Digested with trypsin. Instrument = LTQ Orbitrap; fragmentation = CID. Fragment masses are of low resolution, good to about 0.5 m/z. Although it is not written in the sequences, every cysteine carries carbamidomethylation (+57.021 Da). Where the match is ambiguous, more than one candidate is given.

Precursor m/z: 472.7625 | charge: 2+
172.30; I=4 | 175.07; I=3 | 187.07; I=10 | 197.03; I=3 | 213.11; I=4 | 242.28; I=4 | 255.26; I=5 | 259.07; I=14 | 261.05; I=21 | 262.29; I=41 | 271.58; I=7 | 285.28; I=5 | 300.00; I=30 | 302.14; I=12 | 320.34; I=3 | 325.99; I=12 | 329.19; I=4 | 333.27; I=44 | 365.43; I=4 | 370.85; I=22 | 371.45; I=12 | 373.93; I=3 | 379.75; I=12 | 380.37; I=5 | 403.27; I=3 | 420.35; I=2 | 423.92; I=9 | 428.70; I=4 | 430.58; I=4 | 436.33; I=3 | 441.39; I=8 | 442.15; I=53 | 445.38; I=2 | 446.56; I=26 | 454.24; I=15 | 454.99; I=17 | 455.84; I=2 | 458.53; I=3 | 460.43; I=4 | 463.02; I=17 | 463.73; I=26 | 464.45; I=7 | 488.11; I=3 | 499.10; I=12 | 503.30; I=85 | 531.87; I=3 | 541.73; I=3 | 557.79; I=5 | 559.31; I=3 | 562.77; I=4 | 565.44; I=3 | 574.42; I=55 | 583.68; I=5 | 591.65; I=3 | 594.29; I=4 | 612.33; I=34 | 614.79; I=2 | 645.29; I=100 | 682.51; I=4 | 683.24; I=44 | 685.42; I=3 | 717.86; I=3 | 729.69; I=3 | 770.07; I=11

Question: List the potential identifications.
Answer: DAIAAGIASR
Est. probability: 99%

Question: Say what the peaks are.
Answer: 175.07 is y1 | 187.07 is b2 | 262.29 is y2 | 300.00 is b3 | 333.27 is y3 | 370.85 is y8-H2O^2 or b4 | 379.75 is y8^2 | 442.15 is b5 | 463.73 is p-H2O^2 | 499.10 is b6 | 503.30 is y5 | 574.42 is y6 | 594.29 is b7-H2O | 612.33 is b7 | 645.29 is y7 | 683.24 is b8